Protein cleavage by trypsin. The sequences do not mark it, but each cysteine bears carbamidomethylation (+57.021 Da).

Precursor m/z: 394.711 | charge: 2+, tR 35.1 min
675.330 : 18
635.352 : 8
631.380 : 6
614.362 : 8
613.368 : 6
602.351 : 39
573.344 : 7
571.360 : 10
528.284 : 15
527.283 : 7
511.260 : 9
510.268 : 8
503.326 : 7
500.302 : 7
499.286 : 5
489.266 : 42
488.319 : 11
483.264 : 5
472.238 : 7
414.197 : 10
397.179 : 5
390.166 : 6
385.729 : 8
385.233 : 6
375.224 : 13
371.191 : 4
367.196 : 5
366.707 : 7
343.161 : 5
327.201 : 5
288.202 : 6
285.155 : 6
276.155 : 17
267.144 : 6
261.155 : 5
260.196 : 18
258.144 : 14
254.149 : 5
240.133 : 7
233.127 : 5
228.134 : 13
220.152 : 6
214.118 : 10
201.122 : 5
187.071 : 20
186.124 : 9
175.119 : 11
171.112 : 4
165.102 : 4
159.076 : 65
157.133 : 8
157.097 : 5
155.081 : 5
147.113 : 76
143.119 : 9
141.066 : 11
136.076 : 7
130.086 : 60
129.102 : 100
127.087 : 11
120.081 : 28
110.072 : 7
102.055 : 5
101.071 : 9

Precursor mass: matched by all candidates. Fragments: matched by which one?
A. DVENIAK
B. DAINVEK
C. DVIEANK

Answer: B (DAINVEK). For the b and y ions, the match counts are 1 for A, 7 for B and 2 for C.

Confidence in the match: confident, 99%
Annotated peaks: 102.055 is immonium E | 129.102 is y_1-H2O | 130.086 is y_1-NH3 | 147.113 is y_1 | 159.076 is a_2 | 186.124 is internal-NV-CO | 187.071 is b_2 | 214.118 is internal-NV | 228.134 is internal-IN | 258.144 is y_2-H2O | 276.155 is y_2 | 327.201 is internal-INV | 343.161 is internal-NVE | 375.224 is y_3 | 414.197 is b_4 | 472.238 is y_4-NH3 | 489.266 is y_4 | 602.351 is y_5